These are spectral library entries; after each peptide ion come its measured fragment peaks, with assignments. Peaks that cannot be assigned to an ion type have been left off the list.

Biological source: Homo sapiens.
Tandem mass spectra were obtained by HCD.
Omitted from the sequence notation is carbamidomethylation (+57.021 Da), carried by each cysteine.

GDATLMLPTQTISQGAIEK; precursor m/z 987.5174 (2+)
129.103	4	y1-H2O
147.113	3	y1
245.133	4	LM internal
327.130	9	b4-H2O
345.142	10	b4
440.215	15	b5-H2O
458.226	9	b5
517.301	3	y5
571.253	19	b6-H2O
589.266	11	b6
636.843	8	y12²⁺
645.357	4	y6
684.335	16	b7-H2O
702.348	9	b7
732.390	10	y7
845.477	3	y8
1175.628	4	y11
1255.650	5	y12-NH3
1272.680	100	y12
1385.773	26	y13
1516.803	13	y14
Assignment confidence: 99%

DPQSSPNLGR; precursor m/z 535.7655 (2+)
185.092	27	a2
195.076	9	b2-H2O
212.102	4	PN internal
213.087	17	b2
226.118	13	PQ internal
232.140	13	y2
278.663	8	y5²⁺
323.135	7	b3-H2O
341.145	15	b3
410.167	6	b4-H2O
420.719	16	y8-H2O²⁺
428.176	10	b4
459.266	5	y4
469.741	8	y9-NH3²⁺
478.251	22	y9²⁺
497.198	11	b5-H2O
526.759	5	precursor-H2O²⁺
556.320	71	y5
643.351	48	y6
712.372	5	y7-H2O
730.383	100	y7
840.432	4	y8-H2O
841.415	19	y8-NH3
858.441	31	y8
Assignment confidence: 99%